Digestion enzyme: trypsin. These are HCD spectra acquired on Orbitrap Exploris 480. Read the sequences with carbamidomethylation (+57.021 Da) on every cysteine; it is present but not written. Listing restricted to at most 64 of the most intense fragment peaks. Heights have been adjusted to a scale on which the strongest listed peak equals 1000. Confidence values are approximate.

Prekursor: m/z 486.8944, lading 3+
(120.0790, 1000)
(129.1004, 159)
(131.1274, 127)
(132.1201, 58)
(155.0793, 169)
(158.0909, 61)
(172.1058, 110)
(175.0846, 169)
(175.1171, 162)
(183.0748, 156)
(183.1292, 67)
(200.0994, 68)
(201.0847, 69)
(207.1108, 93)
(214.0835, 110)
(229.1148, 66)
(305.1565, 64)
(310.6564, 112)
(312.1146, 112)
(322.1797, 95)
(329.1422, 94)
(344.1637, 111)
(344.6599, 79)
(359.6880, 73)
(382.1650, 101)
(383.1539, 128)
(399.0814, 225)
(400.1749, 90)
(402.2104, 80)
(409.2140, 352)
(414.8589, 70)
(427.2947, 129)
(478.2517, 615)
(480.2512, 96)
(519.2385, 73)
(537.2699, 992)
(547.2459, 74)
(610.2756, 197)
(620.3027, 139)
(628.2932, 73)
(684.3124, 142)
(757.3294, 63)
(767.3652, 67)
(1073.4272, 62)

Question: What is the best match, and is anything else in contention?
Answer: QAEAIDFM[+15.9949]GASFR
Assignment confidence: 99%

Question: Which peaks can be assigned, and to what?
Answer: immonium F (120.0790) | y1-NH3 (158.0909) | a2 (172.1058) | y1 (175.1171) | b2-NH3 (183.0748) | b2 (200.0994) | int(AE) (201.0847) | int(ID) (229.1148) | y2-NH3 (305.1565) | b3-NH3 (312.1146) | y2 (322.1797) | b3 (329.1422) | b4-H2O (382.1650) | b4-NH3 (383.1539) | b4 (400.1749) | y3 (409.2140) | y4 (480.2512) | y5 (537.2699) | b6-H2O (610.2756) | b6 (628.2932) | y6 (684.3124) | b7-H2O (757.3294)

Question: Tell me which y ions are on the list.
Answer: y1, y2, y3, y4, y5 and y6.

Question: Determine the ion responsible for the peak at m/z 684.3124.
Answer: The peak at m/z 684.3124 belongs to y6, i.e. the last 6 residues (MGASFR), charge 1+.